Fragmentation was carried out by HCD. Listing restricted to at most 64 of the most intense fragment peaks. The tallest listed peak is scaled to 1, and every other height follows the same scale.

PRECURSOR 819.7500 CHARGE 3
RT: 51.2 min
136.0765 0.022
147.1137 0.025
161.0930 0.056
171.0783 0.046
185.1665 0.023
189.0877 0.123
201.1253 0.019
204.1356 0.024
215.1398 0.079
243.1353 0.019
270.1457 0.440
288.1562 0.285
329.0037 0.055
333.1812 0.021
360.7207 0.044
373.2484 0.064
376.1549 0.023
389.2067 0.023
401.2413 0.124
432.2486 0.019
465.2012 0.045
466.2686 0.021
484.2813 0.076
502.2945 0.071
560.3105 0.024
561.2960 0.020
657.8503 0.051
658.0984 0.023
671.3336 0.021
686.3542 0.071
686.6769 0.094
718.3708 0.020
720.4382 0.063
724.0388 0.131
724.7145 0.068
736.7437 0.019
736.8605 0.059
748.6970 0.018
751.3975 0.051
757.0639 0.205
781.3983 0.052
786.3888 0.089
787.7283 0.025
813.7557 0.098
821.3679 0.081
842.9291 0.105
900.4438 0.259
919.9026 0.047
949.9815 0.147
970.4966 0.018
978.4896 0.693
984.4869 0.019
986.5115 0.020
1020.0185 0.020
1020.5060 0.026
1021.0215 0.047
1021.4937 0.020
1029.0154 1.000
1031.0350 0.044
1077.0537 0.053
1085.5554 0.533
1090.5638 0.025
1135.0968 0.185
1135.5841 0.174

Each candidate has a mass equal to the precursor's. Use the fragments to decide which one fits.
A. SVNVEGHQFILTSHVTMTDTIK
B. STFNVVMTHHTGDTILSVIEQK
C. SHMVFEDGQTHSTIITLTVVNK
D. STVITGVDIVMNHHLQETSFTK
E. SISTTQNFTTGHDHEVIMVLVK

The answer is D.

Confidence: 90%
Peak labels:
1029.0154: y18²⁺
978.4896: y17²⁺
1085.5554: y19²⁺
270.1457: b3-H2O
288.1562: b3
900.4438: y15²⁺
757.0639: y20³⁺
1135.0968: y20²⁺
949.9815: y16²⁺
724.0388: y19³⁺
401.2413: b4
189.0877: b2
842.9291: y14²⁺
813.7557: precursor-H2O³⁺
786.3888: y13²⁺
215.1398: int(IT)
484.2813: b5-H2O
502.2945: b5
373.2484: a4
736.8605: y12²⁺
161.0930: a2
171.0783: b2-H2O
465.2012: int(ETSF)
1020.5060: y18-NH3²⁺
147.1137: y1
1090.5638: y9
671.3336: y11²⁺
1020.0185: y18-H2O²⁺
201.1253: int(TV)